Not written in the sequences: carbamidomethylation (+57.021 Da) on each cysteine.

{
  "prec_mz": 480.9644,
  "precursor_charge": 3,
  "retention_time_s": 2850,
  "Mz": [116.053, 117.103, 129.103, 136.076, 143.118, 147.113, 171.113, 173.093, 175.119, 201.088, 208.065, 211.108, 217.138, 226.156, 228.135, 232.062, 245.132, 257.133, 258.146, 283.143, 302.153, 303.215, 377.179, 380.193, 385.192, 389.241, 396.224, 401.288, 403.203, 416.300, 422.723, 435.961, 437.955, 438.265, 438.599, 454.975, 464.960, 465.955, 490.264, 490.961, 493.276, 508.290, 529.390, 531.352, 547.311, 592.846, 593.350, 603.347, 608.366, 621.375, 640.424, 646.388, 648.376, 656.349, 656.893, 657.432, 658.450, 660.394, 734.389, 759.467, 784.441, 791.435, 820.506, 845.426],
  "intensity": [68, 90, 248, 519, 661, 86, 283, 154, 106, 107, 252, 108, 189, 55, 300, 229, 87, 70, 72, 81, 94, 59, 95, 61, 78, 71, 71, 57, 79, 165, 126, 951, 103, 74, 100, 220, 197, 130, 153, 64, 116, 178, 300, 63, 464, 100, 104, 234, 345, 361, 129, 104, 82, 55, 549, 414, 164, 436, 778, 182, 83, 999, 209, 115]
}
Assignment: KPPANLYQIIRK
ID confidence: near certain, 99%
Mods: none
Molecular formula: C67H113N19O16
Mass error: +7.0 ppm
Bond coverage: 9 of 11
From protein: Calpain-8 (CAPN8, A6NHC0)
Position in protein: 219-230
Fragment matches:
147.113: y1
303.215: y2
416.300: y3
529.390: y4
820.506: y6
608.366: y10 2+
656.893: y11 2+
438.265: y11 3+
226.156: b2
508.290: b5
621.375: b6
784.441: b7
129.103: y1-H2O
648.376: y11-NH3 2+
283.143: int(PAN)
380.193: int(PPAN)
396.224: int(PANL)
493.276: int(PPANL)
136.076: Imm-Y
438.599: y11 3+ 13C

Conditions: Species: Homo sapiens. Enzyme used for proteolysis: trypsin. For these spectra the fragmentation method was HCD.